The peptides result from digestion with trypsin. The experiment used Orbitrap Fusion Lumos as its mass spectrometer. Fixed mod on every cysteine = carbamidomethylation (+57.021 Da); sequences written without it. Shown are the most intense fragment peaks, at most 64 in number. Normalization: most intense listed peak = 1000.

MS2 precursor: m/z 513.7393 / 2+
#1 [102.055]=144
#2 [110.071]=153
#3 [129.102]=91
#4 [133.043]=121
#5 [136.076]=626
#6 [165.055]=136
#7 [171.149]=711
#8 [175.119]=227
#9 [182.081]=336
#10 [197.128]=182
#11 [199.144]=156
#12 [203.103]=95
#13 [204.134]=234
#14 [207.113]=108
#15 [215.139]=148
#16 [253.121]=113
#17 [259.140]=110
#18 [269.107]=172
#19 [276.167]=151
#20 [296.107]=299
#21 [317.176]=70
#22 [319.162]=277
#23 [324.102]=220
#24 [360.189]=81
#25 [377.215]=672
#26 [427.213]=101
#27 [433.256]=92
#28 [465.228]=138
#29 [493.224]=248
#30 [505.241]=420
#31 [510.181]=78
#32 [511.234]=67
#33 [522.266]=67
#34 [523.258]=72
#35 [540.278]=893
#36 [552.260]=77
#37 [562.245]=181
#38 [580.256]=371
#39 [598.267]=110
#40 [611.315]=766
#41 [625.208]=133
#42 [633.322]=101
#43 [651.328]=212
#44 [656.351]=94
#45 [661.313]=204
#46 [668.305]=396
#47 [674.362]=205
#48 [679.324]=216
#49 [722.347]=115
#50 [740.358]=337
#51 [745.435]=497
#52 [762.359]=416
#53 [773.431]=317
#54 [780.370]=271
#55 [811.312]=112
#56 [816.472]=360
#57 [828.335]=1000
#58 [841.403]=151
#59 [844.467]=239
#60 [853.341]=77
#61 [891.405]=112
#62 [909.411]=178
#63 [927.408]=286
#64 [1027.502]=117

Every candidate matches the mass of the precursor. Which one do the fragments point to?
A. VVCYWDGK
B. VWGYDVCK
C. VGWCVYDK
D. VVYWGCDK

Answer: A

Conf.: very strong
Labelled peaks:
828.34 → y6
171.15 → a2
136.08 → immonium Y
505.24 → y4
668.31 → y5
927.41 → y7
319.16 → y3
204.13 → y2
199.14 → b2
625.21 → int. CYWD
133.04 → immonium C(cam)
253.12 → y4^2+
811.31 → y6-17
129.10 → y1-18
510.18 → int. CYW
Looks chimeric with: EIMHSVTEAYTTR (3+, m/z 513.25): y1 175.12, y2 276.17, y3 377.22, b4 511.23, y4 540.28, b5 598.27, y5 611.32, y6 740.36, y7 841.40, y9 1027.50